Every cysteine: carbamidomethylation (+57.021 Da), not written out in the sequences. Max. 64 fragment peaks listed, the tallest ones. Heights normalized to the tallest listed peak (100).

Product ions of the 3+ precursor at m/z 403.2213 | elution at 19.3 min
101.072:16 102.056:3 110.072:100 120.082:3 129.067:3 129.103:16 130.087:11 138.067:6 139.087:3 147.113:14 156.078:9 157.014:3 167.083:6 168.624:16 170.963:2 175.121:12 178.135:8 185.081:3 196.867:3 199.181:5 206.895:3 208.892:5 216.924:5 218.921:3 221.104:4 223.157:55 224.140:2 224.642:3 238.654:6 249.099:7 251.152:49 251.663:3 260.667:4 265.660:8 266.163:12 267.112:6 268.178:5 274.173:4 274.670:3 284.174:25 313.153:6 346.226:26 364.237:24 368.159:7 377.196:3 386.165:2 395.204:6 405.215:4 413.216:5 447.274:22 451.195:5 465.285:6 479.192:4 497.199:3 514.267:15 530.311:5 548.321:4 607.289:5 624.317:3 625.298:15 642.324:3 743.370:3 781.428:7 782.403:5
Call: HIITTQTEHK
Confidence in the match: 0.99
Elemental formula: C52H86N16O17 | Calculated monoisotopic mass: 1206.6357 Da | Mass error: +5.3 ppm | Share of listed intensity explained: 72% | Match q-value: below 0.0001 | Species: Candida albicans | Order not shown by the fragments: H1-I2
Peaks accounted for:
101.072 16 Imm-Q
102.056 3 Imm-E
110.072 100 Imm-H
120.082 3 none
129.067 3 none
129.103 16 y_1-18
130.087 11 y_1-17
138.067 6 none
139.087 3 none
147.113 14 y_1
156.078 9 none
157.014 3 none
167.083 6 none
168.624 16 none
170.963 2 none
175.121 12 none
178.135 8 none
185.081 3 none
196.867 3 none
199.181 5 none
206.895 3 none
208.892 5 none
216.924 5 none
218.921 3 none
221.104 4 none
223.157 55 a_2
224.140 2 b_4-18^2
224.642 3 none
238.654 6 none
249.099 7 internal-EH-18
251.152 49 b_2
251.663 3 none
260.667 4 none
265.660 8 none
266.163 12 y_2-18
267.112 6 internal-EH
268.178 5 none
274.173 4 none
274.670 3 none
284.174 25 y_2
313.153 6 y_5-17^2
346.226 26 b_3-18
364.237 24 b_3
368.159 7 internal-TEH
377.196 3 none
386.165 2 none
395.204 6 y_3-18
405.215 4 none
413.216 5 y_3
447.274 22 b_4-18
451.195 5 none
465.285 6 b_4
479.192 4 none
497.199 3 none
514.267 15 y_4
530.311 5 none
548.321 4 b_5-18
607.289 5 none
624.317 3 y_5-18
625.298 15 y_5-17
642.324 3 y_5
743.370 3 y_6
781.428 7 none
782.403 5 none

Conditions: Taxonomy: Candida albicans. The sample: material: isolated mitochondria; extract: FASP trypsin digest. Proteins were subjected to digestion with trypsin. MS/MS on LTQ Orbitrap Elite, fragmentation by HCD.